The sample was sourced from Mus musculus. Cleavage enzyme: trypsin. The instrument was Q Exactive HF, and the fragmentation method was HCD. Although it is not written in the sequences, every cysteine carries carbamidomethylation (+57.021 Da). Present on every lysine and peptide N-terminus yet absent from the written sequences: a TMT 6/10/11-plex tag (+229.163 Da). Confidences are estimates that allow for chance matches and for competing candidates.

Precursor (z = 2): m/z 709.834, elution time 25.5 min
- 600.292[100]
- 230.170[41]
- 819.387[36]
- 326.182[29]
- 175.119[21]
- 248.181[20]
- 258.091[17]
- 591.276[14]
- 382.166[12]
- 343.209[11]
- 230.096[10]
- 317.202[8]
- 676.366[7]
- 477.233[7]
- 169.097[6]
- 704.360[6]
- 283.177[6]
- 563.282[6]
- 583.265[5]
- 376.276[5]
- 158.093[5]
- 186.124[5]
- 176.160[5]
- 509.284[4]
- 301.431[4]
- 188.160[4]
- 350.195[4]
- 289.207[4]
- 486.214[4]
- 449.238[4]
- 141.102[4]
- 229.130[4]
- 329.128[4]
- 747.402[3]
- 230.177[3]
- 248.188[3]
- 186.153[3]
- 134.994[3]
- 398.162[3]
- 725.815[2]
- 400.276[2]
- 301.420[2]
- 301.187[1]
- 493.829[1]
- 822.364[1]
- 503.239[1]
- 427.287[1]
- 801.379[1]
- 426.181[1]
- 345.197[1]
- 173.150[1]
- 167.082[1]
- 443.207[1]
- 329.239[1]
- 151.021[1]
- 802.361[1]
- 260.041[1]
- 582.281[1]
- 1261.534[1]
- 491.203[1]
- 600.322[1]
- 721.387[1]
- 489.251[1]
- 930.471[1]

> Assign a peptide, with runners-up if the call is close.
SCNLDPCPAR (prob. 90%)

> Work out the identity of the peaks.
141.102 internal PA-CO, 158.093 y1-NH3, 169.097 internal PA, 175.119 y1, 229.130 y2-NH3, 230.096 internal PC-CO, 230.170 tag ion, 258.091 internal PC, 289.207 a1, 317.202 b1, 326.182 y3-NH3, 329.128 internal CPA, 343.209 y3, 426.181 internal PCPA, 449.238 a2, 477.233 b2, 486.214 y4-NH3, 503.239 y4, 563.282 a3, 583.265 y5-NH3, 591.276 b3, 600.292 y5, 676.366 a4, 704.360 b4, 801.379 b5-H2O, 802.361 b5-NH3, 819.387 b5

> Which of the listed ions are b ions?
b1, b2, b3, b4 and b5.

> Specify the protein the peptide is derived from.
ADAMTS-like protein 1 (Adamtsl1, E9PWW5), residues 643 to 652.